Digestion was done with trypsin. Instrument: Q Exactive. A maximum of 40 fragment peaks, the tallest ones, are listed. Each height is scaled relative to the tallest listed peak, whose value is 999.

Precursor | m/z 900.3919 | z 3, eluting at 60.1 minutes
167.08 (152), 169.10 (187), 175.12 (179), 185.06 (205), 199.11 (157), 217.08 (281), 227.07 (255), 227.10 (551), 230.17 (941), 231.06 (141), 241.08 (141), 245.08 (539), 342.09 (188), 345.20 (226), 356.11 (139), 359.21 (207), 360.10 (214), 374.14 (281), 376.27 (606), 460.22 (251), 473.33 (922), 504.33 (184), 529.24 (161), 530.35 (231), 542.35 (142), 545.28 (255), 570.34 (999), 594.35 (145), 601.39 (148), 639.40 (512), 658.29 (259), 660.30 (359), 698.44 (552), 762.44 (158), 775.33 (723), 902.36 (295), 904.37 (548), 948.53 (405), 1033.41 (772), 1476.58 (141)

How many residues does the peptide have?
Residues: 19.

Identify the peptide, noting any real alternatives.
(tmt)-EADDDEEVDDNIPEM(ox)PS(ph)PK(tmt) 0.99

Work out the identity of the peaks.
{"intact tag": 230.17, "int. DDE-H2O": 342.09, "b1": 359.21, "int. DDE": 360.10, "int. PEM(ox)": 374.14, "y1": 376.27, "y2": 473.33, "y3-H3PO4": 542.35, "b3": 545.28, "y4-H3PO4": 639.40, "b4": 660.30, "b5": 775.33, "b6": 904.37, "b7": 1033.41, "b11": 1476.58}